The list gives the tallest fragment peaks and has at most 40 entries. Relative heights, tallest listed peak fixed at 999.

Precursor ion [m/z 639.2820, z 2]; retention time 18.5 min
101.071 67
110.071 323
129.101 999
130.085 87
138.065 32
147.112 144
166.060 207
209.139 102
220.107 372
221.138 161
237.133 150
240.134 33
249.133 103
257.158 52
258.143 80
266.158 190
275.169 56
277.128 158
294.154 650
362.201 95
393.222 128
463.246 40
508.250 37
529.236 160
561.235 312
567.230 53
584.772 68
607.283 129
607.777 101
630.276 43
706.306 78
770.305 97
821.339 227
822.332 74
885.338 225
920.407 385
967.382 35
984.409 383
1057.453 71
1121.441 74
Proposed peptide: [Carbamidomethyl]-VHVDC[Carbamidomethyl]M[Oxidation]TSQK
How sure: moderate
Other candidates: n/a
Measured neutral mass: 1276.549 Da
Matched peaks: 101.071: Q immonium; 110.071: H immonium; 129.101: a1; 130.085: y1-NH3; 147.112: y1; 209.139: HV-CO internal; 237.133: HV internal; 257.158: y2-H2O; 258.143: y2-NH3; 266.158: a2; 275.169: y2; 294.154: b2; 362.201: y3; 393.222: b3; 463.246: y4; 508.250: b4; 529.236: y9-CH4SO 2+; 561.235: y9 2+; 607.283: p-CH4SO 2+; 630.276: p-H2O 2+; 770.305: y6; 821.339: y7-CH4SO; 885.338: y7; 920.407: y8-CH4SO; 967.382: y8-NH3; 984.409: y8

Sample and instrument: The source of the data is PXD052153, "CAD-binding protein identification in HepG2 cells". The sample material stems from Homo sapiens. Experimental condition: strain: HepG2; material: cell lysate; genotype: stable expression of FLAG-tagged CAD; treatment: pull-down with bait FLAG-CAD; extract: anti-FLAG M2 affinity purification, on-bead tryptic digest. The digesting enzyme was trypsin. Data were collected with HCD fragmentation on Q Exactive.